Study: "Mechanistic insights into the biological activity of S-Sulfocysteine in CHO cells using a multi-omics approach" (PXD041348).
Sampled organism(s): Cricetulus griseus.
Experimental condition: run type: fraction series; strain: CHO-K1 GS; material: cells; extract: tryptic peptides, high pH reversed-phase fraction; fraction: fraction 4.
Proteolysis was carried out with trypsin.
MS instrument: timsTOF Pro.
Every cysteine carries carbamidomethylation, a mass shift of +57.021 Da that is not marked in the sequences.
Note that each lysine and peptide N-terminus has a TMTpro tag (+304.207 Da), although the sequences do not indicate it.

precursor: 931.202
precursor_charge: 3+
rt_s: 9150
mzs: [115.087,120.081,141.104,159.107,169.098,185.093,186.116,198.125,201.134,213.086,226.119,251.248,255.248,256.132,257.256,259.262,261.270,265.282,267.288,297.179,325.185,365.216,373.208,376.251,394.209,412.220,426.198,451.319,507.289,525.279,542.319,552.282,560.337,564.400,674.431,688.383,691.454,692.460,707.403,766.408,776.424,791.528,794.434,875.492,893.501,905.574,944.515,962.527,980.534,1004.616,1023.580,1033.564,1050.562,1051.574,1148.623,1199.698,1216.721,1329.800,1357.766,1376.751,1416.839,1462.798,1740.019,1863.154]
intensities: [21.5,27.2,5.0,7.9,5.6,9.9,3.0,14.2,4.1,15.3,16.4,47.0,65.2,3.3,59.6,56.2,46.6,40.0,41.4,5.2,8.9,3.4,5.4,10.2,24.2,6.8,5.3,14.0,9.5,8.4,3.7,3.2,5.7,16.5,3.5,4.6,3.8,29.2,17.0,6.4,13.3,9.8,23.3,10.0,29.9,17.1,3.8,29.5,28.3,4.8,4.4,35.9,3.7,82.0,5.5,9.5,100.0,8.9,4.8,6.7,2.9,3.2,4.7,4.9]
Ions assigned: {"451.319": "y1 +K", "564.400": "y2 +L", "692.460": "y3 +Q", "791.528": "y4 +V", "905.574": "y5 +N", "1216.721": "y8 +PDV", "1329.800": "y9 +I", "1416.839": "y10 +S", "376.251": "b1 +A", "560.337": "b3 +PS", "707.403": "b4 +F", "794.434": "b5 +S", "893.501": "b6 +V", "980.534": "b7 +S", "1051.574": "b8 +A", "1148.623": "b9 +P", "1199.698": "y8-NH3", "542.319": "b3-H2O", "776.424": "b5-H2O", "875.492": "b6-H2O", "962.527": "b7-H2O", "1033.564": "b8-H2O", "1023.580": "a8", "169.098": "internal AP", "185.093": "internal PS", "198.125": "internal PQ-CO", "213.086": "internal PD", "226.119": "internal PQ", "325.185": "internal PQV", "412.220": "internal PQVS", "426.198": "internal PDVN", "120.081": "F immonium"}
Peptide: APSFSVSAPQVSIPDVNVQLK, almost certain
Formula: C114[13C]14H209N27[15N]4O37
Theoretical neutral mass: 2790.5777 Da
Share of listed intensity explained: 54%